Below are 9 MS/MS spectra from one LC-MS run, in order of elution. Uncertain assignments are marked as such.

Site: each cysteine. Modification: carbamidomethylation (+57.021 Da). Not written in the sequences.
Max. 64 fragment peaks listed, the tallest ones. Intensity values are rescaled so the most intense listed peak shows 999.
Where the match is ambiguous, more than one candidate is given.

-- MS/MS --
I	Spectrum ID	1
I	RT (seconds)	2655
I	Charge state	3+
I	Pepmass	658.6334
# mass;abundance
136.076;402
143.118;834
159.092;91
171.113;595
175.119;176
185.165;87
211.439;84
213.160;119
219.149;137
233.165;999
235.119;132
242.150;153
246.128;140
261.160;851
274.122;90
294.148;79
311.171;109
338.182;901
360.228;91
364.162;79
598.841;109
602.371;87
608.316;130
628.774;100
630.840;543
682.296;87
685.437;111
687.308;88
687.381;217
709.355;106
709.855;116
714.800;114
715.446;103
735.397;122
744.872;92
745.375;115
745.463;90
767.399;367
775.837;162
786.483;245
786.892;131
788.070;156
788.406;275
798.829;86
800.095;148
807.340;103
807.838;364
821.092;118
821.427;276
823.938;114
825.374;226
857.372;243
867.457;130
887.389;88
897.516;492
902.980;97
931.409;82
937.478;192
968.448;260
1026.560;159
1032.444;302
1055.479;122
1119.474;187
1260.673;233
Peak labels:
175.119,y1
338.182,y2
687.308,y5
1032.444,y8
1119.474,y9
628.774,y10^2+
714.800,y12^2+
807.838,y13^2+
857.372,y14^2+
261.160,b2
360.228,b3
968.448,y8-64
1055.479,y9-64
775.837,y13-64^2+
798.829,y13-18^2+
825.374,y14-64^2+
233.165,a2
136.076,imm. Y
159.092,imm. W
Best hit: LFVWGN(+0.98)HSPTM(+15.99)YADYR
Estimated confidence: 95%
Modified residues: deamidation on N6 and oxidation on M11
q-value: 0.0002
Taxon: Cupriavidus necator

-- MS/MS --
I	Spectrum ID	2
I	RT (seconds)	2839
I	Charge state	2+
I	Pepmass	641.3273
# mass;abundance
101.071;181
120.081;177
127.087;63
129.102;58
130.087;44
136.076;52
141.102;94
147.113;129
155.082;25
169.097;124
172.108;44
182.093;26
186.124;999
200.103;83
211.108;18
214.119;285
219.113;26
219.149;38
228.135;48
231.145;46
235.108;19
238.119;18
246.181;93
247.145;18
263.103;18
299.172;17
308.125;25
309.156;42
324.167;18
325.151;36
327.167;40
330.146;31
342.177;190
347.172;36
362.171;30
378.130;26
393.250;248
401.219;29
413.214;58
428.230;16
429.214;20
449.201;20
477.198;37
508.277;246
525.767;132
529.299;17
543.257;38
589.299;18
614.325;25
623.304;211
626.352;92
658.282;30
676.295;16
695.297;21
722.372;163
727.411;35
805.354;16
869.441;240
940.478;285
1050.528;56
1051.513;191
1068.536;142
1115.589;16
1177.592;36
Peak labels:
147.113,y1
246.181,y2
393.250,y3
508.277,y4
623.304,y5
722.372,y6
869.441,y7
940.478,y8
1068.536,y9
214.119,b2
342.177,b3
413.214,b4
129.102,y1-18
130.087,y1-17
1050.528,y9-18
1051.513,y9-17
525.767,y9-18^2+
324.167,b3-18
325.151,b3-17
543.257,b5-17
186.124,a2
172.108,int(QA-28)
200.103,int(QA)
219.113,int(AF)
219.149,int(FV-28)
228.135,int(VQ)
235.108,int(N(+0.98)F-28)
247.145,int(FV)
263.103,int(N(+0.98)F)
299.172,int(VQA)
347.172,int(QAF)
362.171,int(FVD)
378.130,int(DN(+0.98)F)
477.198,int(FVDN(+0.98))
101.071,imm. Q
120.081,imm. F
Best hit: NVQAFVDN(+0.98)FVK
Estimated confidence: 99%
Modified residues: deamidation on N8
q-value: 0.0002
Taxon: Cupriavidus necator

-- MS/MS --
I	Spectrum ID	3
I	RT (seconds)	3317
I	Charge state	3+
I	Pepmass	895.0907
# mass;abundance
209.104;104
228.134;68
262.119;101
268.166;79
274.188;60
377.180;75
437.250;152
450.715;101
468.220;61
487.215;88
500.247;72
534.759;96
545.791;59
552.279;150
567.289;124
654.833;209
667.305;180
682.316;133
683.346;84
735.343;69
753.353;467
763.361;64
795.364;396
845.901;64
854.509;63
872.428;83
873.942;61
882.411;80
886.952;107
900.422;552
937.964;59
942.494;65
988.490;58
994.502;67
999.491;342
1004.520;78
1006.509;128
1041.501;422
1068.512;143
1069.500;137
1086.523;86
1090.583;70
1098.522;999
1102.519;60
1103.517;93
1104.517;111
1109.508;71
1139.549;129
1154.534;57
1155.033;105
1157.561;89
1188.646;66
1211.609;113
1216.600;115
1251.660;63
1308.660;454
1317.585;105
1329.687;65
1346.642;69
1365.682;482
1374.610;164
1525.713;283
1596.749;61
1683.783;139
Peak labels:
274.188,y2
437.250,y3
552.279,y4
667.305,y5
795.364,y6
1041.501,y8
1098.522,y9
1211.609,y10
1308.660,y11
654.833,y11^2+
1365.682,y12
683.346,y12^2+
1525.713,y13
763.361,y13^2+
1596.749,y14
1683.783,y15
209.104,b2
468.220,b5
567.289,b6
682.316,b7
753.353,b8
377.180,b8^2+
900.422,b9
450.715,b9^2+
999.491,b10
500.247,b10^2+
1086.523,b11
1157.561,b12
1317.585,b13
1374.610,b14
735.343,b8-18
882.411,b9-18
1068.512,b11-18
534.759,b11-18^2+
1139.549,b12-18
872.428,a9
228.134,int(VQ)
268.166,int(GPL)
Best hit: AHTSAVDAFVSACGPLGFVQDDYVR picked at isotope +1
Estimated confidence: 99%
Modified residues: only the fixed ones
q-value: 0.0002

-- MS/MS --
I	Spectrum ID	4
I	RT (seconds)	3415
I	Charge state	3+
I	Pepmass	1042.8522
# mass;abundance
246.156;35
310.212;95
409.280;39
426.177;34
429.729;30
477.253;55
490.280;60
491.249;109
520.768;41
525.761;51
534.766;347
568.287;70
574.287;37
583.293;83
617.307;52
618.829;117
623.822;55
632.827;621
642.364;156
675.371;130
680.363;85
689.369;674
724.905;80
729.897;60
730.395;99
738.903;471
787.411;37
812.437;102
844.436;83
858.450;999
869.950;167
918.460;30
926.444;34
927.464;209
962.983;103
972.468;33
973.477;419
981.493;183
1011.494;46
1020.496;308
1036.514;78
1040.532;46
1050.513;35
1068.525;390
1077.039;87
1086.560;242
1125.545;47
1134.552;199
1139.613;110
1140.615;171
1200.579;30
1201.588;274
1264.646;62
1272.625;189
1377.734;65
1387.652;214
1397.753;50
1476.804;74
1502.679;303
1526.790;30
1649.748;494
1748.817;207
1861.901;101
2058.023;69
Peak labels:
246.156,y2
490.280,y4
858.450,y8
429.729,y8^2+
973.477,y9
1086.560,y10
1201.588,y11
1272.625,y12
1387.652,y13
1502.679,y14
1649.748,y15
1748.817,y16
1861.901,y17
2058.023,y19
617.307,b5
730.395,b6
787.411,b7
844.436,b8
981.493,b9
491.249,b9^2+
1068.525,b10
534.766,b10^2+
583.293,b11^2+
1264.646,b12
632.827,b12^2+
1377.734,b13
689.369,b13^2+
1476.804,b14
738.903,b14^2+
812.437,b15^2+
869.950,b16^2+
927.464,b17^2+
962.983,b18^2+
1020.496,b19^2+
1077.039,b20^2+
1134.552,b21^2+
972.468,y18-17^2+
1050.513,b10-18
525.761,b10-18^2+
574.287,b11-18^2+
623.822,b12-18^2+
680.363,b13-18^2+
729.897,b14-18^2+
918.460,b17-18^2+
1011.494,b19-18^2+
1125.545,b21-18^2+
1040.532,a10
1036.514,p-18^3+
310.212,int(PVL)
409.280,int(PVLV)
Best hit: RVTMELGGHSPVLVFDDADIDPAAEMLAR picked at isotope +1
Estimated confidence: 99%
Modified residues: none
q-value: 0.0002
Taxon: Cupriavidus necator

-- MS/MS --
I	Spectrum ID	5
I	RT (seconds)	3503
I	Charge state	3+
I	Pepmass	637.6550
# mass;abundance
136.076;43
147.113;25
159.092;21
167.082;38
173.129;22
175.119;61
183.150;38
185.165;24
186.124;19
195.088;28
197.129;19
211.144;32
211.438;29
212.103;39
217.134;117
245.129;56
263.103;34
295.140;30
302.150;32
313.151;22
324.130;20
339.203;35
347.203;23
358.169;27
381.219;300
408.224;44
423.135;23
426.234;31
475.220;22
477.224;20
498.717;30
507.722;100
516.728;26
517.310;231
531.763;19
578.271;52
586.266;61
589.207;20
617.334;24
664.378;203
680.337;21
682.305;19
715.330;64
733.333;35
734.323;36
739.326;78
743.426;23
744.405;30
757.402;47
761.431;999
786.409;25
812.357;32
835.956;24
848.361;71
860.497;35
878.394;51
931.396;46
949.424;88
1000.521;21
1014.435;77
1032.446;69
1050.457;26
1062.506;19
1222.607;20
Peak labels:
175.119,y1
347.203,y3
517.310,y5
664.378,y6
761.431,y7
381.219,y7^2+
860.497,y8
212.103,b2
313.151,b3
426.234,b4
586.266,b5
733.333,b6
848.361,b7
1050.457,b9
743.426,y7-18
744.405,y7-17
295.140,b3-18
408.224,b4-18
715.330,b6-18
931.396,b8-18
1032.446,b9-18
197.129,int(VP)
217.134,int(PF-28)
245.129,int(PF)
263.103,int(FD)
302.150,int(PFG)
423.135,int(CFD)
734.323,int(PTLCFD)
Best hit: NPTLCFDTTVPFGLTAR picked at isotope +1
Estimated confidence: 98%
Modified residues: only the fixed ones
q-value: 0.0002
Taxon: Cupriavidus necator

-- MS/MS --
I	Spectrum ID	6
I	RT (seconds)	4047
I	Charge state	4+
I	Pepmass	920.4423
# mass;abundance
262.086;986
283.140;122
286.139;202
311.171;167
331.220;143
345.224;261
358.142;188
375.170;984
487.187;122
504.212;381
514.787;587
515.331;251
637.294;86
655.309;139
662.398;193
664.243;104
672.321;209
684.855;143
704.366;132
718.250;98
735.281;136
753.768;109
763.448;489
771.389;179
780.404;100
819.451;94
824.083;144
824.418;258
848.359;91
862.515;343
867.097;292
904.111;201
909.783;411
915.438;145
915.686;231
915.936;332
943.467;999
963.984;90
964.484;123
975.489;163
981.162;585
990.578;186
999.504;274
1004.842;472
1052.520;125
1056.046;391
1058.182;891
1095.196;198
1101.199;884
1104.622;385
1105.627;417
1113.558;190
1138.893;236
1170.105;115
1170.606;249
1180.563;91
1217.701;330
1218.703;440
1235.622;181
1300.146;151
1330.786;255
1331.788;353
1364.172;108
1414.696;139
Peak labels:
331.220,y2
514.787,y8^2+
684.855,y11^2+
819.451,y13^2+
963.984,y15^2+
999.504,y16^2+
1056.046,y17^2+
704.366,y17^3+
1113.558,y18^2+
1170.105,y19^2+
780.404,y19^3+
1235.622,y20^2+
824.083,y20^3+
1300.146,y21^2+
867.097,y21^3+
1364.172,y22^2+
909.783,y22^3+
1414.696,y23^2+
943.467,y23^3+
981.162,y24^3+
1004.842,y25^3+
1058.182,y26^3+
1101.199,y27^3+
1138.893,y28^3+
262.086,b2
375.170,b3
504.212,b4
664.243,b5
735.281,b6
848.359,b7
311.171,b3-64
358.142,b3-17
487.187,b4-17
718.250,b6-17
915.438,p-17^4+
824.418,y20^3+ isotope
915.686,p-17^4+ isotope
915.936,p-17^4+ 2nd isotope
964.484,y15^2+ isotope
1170.606,y19^2+ isotope
Best hit: M(+15.99)NLECALTQEMLDIACEIRPQDVCLVPERR picked at isotope +3
Estimated confidence: 50%
Not ruled out: M(+15.99)NLECAITQEMLDIACEIRPQDVCLVPERR picked at isotope +3 (50%)
These differ only by I and L, which have the same mass.

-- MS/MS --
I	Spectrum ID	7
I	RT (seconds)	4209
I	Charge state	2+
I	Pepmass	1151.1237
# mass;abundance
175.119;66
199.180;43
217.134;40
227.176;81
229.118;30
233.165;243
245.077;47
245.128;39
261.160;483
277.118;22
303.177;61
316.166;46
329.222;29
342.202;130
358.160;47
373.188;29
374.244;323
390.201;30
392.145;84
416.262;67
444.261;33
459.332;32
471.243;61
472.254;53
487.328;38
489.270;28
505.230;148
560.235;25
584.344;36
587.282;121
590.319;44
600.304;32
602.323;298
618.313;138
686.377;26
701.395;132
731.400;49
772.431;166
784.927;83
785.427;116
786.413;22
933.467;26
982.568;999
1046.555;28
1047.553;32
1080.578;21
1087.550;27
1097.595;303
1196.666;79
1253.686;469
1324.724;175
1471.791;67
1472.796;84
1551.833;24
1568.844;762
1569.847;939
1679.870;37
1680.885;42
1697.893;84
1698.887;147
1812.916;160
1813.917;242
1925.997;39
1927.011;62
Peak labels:
175.119,y1
303.177,y2
416.262,y3
602.323,y5
701.395,y6
772.431,y7
982.568,y9
1097.595,y10
1196.666,y11
1253.686,y12
1324.724,y13
1471.791,y14
1568.844,y15
784.927,y15^2+
1812.916,y17
1925.997,y18
261.160,b2
374.244,b3
487.328,b4
731.400,b6
1046.555,b9
1080.578,y10-17
590.319,y11-17^2+
1679.870,y16-18
584.344,b5-18
233.165,a2
459.332,a4
199.180,int(IL-28)
217.134,int(PF-28)
227.176,int(IL)
229.118,int(LD)
245.077,int(DE)
245.128,int(PF)
316.166,int(PFA)
342.202,int(LLD)
358.160,int(LDE)
373.188,int(PFAG)
471.243,int(LLDE)
472.254,int(PFAGV)
587.282,int(PFAGVD)
785.427,y15^2+ isotope
1047.553,b9 isotope
1472.796,y14 isotope
1569.847,y15 isotope
1680.885,y16-18 isotope
1813.917,y17 isotope
1927.011,y18 isotope
Best hit: FILLDEPFAGVDPIAVGEIQR picked at isotope +2
Estimated confidence: 99%
Modified residues: none
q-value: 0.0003

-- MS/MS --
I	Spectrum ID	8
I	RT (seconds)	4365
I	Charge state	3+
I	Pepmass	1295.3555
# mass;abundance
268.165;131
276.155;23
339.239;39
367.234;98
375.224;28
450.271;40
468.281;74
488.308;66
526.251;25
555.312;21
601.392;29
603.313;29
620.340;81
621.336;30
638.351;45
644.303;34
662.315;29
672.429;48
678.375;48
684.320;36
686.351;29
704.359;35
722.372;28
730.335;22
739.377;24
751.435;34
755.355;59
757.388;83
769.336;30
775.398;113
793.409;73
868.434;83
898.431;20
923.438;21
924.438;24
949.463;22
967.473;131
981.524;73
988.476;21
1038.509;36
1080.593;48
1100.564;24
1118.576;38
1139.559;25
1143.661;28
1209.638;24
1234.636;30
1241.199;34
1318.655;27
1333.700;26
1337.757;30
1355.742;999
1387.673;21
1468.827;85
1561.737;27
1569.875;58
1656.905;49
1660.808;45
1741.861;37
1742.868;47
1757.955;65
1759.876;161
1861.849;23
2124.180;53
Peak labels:
276.155,y2
375.224,y3
488.308,y4
601.392,y5
672.429,y6
1143.661,y10
1355.742,y12
678.375,y12^2+
1468.827,y13
1569.875,y14
1656.905,y15
1757.955,y16
2124.180,y20
722.372,b7
793.409,b8
1118.576,b11
1318.655,b13
1561.737,b16
1660.808,b17
1759.876,b18
603.313,b6-18
704.359,b7-18
775.398,b8-18
1100.564,b11-18
1741.861,b18-18
268.165,int(PVA)
367.234,int(AVVP)
468.281,int(PVAVT)
526.251,int(PDIAE)
555.312,int(PVAVTS)
684.320,int(PDTEQI)
1742.868,b18-18 isotope
Best hit: STAITFTAPDIAEN(+0.98)GAVVPVAVTSTIPDTEQIAILVEK picked at isotope +1
Estimated confidence: 90%
Modified residues: deamidation on N14
Taxon: Cupriavidus necator

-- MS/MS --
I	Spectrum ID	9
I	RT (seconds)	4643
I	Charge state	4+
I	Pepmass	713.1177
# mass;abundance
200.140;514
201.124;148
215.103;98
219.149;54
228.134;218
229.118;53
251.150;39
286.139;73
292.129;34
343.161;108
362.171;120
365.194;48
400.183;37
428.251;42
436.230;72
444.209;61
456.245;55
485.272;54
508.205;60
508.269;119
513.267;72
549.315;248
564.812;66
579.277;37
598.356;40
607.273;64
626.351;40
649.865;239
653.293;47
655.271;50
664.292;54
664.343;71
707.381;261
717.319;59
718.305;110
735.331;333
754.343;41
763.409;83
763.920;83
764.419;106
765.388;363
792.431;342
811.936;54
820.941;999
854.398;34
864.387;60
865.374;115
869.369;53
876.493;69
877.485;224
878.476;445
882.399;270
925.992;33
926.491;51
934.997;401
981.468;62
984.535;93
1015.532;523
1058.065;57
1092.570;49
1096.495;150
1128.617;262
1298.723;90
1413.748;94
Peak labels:
365.194,y2
436.230,y3
549.315,y4
664.343,y5
765.388,y6
878.476,y7
1015.532,y8
508.269,y8^2+
1128.617,y9
564.812,y9^2+
1298.723,y11
649.865,y11^2+
1413.748,y12
707.381,y12^2+
763.920,y13^2+
792.431,y14^2+
820.941,y15^2+
877.485,y16^2+
934.997,y17^2+
984.535,y18^2+
1058.065,y19^2+
228.134,b2
444.209,b4
607.273,b5
664.292,b6
735.331,b7
882.399,b8
981.468,b9
1096.495,b10
811.936,y15-18^2+
925.992,y17-18^2+
926.491,y17-17^2+
717.319,b7-18
718.305,b7-17
864.387,b8-18
865.374,b8-17
200.140,a2
579.277,a5
201.124,int(DL-28)
215.103,int(VD)
229.118,int(DL)
251.150,int(LH)
286.139,int(DLG)
292.129,int(YGA)
343.161,int(DLGG)
362.171,int(FVD)
764.419,y13^2+ isotope
Best hit: NITDYGAFVDLGGIDGLLHITDLAW(+3.99)R
Estimated confidence: 85%
Modified residues: oxidation to kynurenine on W25
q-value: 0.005
Taxon: Cupriavidus necator

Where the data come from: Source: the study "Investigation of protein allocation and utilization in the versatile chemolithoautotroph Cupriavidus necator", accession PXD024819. The sample was prepared from Cupriavidus necator H16. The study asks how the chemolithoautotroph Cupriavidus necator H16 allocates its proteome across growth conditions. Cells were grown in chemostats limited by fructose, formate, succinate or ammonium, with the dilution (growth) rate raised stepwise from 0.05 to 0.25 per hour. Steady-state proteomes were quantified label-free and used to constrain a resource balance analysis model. Conditions of this sample: strain: H16 (DSM 428); genome: GCA_000009285.2; material: whole cells; setting: chemostat steady state; medium: minimal medium, ammonium limitation (fructose carbon source); dilution rate: 0.25 per hour. Cleavage enzyme: trypsin. Spectra were recorded on Q Exactive HF using HCD fragmentation.